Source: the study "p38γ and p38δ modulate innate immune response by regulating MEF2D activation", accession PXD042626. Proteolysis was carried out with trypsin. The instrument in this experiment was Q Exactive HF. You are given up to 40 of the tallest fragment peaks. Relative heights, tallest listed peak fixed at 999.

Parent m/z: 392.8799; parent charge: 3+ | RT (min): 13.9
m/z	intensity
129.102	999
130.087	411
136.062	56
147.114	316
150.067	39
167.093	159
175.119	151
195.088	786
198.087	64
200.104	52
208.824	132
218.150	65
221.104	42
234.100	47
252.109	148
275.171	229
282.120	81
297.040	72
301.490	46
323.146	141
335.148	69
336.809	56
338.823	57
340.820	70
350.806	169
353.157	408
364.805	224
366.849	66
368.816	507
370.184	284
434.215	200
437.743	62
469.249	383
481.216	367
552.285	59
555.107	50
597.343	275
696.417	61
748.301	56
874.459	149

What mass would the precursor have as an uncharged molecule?
First m/z − 1.00728, then × 3: 1175.618 Da.

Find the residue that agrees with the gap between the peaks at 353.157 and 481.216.
The two peaks differ by 128.059; this matches glutamine (Q), residue mass 128.059.

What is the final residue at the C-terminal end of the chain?
That is lysine (K).

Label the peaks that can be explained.
129.102  y1-H2O
130.087  y1-NH3
147.114  y1
167.093  a2
195.088  b2
200.104  internal AQ
218.150  y2
252.109  internal GHG
275.171  y3
282.120  b3
323.146  internal GHGA
335.148  b4-H2O
353.157  b4
469.249  y5
481.216  b5
597.343  y6
696.417  y7

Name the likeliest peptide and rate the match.
HGSAQVKGHGAK
ID confidence: confident

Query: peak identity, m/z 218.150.
Identity of m/z 218.150: y2 - the last 2 residues (AK), charge 1+.